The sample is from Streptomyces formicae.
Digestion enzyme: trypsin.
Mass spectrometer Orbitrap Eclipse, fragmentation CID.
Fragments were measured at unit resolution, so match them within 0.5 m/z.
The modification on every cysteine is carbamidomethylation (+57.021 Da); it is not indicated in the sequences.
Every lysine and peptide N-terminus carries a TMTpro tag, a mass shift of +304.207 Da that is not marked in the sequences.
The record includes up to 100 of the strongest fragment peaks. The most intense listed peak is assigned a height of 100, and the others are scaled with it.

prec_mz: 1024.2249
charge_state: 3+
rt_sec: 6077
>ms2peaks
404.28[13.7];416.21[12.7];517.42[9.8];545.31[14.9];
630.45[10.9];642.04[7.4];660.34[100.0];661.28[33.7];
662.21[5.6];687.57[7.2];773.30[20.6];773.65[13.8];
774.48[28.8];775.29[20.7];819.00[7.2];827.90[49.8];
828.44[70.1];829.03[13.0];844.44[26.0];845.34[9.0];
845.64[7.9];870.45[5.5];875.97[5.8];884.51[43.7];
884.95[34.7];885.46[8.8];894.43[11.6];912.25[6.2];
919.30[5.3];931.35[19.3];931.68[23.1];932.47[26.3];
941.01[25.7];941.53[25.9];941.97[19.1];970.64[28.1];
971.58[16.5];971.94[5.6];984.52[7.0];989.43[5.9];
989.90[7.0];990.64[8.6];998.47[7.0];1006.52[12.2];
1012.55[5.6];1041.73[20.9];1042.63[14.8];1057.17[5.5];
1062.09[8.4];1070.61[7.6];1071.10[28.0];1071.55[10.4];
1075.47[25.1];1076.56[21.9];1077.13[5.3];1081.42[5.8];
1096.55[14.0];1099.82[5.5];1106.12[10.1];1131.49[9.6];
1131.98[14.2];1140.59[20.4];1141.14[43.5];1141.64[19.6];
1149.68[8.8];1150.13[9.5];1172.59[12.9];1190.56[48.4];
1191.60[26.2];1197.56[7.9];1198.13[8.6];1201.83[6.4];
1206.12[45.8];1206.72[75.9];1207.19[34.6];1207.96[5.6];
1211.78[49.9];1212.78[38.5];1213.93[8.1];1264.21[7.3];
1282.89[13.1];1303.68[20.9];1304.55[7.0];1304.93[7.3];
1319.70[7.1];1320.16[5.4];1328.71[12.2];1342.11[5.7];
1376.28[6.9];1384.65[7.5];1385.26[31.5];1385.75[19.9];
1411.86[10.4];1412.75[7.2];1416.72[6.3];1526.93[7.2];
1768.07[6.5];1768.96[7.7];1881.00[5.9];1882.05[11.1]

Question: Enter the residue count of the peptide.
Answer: Residues: 27.

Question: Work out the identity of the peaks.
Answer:
404.28  b1
416.21  y3
517.42  b2
545.31  y4
630.45  b3
660.34  y5
661.28  y5 13C
687.57  b4
773.65  y14²⁺
774.48  b5
819.00  b14-H2O²⁺
828.44  b14²⁺
844.44  y7
845.34  y7 13C
884.51  b15²⁺
931.35  y8
941.53  b16²⁺
970.64  b7
971.58  b7 13C
1006.52  y19-H2O²⁺
1041.73  b8
1042.63  b8 13C
1075.47  y10
1172.59  y11-H2O
1190.56  y11
1191.60  y11 13C
1206.12  b22²⁺
1211.78  b10
1212.78  b10 13C
1282.89  b11
1303.68  y12
1304.55  y12 13C
1328.71  b24²⁺
1411.86  b12
1412.75  b12 13C
1416.72  y13
1768.07  b15
1768.96  b15 13C
1881.00  b16

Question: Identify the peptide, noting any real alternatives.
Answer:
- VILGSPVAGIAENEIIDGSSAIDEIQR	firm, 99%

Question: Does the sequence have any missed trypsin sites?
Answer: No missed cleavages.

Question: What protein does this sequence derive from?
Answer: assimilatory sulfite reductase (ferredoxin) (KY5_6347c, A0A291QIU5), residues 178 to 204.

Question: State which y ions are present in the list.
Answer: y3, y4, y5, y7, y8, y10, y11, y12, y13 and y14.

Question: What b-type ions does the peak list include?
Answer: b1, b2, b3, b4, b5, b7, b8, b10, b11, b12, b14, b15, b16, b22 and b24.